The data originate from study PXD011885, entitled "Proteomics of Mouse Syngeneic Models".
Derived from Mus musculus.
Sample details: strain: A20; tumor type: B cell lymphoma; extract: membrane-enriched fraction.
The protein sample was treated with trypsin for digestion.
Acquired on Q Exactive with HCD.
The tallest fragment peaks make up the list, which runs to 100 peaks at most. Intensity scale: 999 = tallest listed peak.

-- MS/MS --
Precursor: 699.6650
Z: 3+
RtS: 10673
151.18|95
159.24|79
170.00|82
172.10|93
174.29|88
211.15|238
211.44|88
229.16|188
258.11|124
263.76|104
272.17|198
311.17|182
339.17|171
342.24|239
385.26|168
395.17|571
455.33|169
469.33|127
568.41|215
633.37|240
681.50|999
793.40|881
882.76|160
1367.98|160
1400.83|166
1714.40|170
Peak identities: 272.17 is y2, 385.26 is y3, 633.37 is y5, 793.40 is y6, 339.17 is b3, 311.17 is a3
Best match: [-17.0265]-QNLFQEADDFLC[+57.0215]TFLPR
Estimated confidence: good
Could also be: nothing close
Chemical formula: C95H137N23O29S
Cleavages seen: 5 of 16
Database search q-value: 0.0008
Taxon: Mus musculus
Observed mass: 2095.973 Da